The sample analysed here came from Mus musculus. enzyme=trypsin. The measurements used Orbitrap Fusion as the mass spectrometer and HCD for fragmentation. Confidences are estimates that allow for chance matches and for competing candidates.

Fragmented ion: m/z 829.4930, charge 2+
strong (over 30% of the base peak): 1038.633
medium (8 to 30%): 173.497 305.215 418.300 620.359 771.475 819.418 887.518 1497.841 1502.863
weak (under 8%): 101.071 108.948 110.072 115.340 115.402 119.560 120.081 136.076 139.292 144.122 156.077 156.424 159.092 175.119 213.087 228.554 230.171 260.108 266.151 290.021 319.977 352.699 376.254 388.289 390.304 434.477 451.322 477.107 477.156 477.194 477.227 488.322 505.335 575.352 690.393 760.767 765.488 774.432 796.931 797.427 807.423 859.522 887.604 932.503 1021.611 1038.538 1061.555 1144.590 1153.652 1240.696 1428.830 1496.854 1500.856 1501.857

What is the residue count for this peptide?
13 residues.

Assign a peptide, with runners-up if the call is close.
(+304.21)-LSDPGIPVSVLTR
Estimated confidence: very strong, 99%

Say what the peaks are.
* 175.119 = y1 +R
* 488.322 = y4 +VLT
* 575.352 = y5 +S
* 771.475 = y7 +PV
* 1038.633 = y10 +PGI
* 1153.652 = y11 +D
* 1240.696 = y12 +S
* 418.300 = b1 +(+304.21)-L
* 505.335 = b2 +S
* 620.359 = b3 +D
* 774.432 = b5 +PG
* 887.518 = b6 +I
* 1021.611 = y10-NH3
* 390.304 = a1
* 859.522 = a6
* 213.087 = internal-DP
* 305.215 = cleaved tag

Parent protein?
Tyrosine-protein kinase JAK1 (Jak1, P52332), residues 736 to 748.

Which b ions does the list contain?
b1, b2, b3, b5 and b6.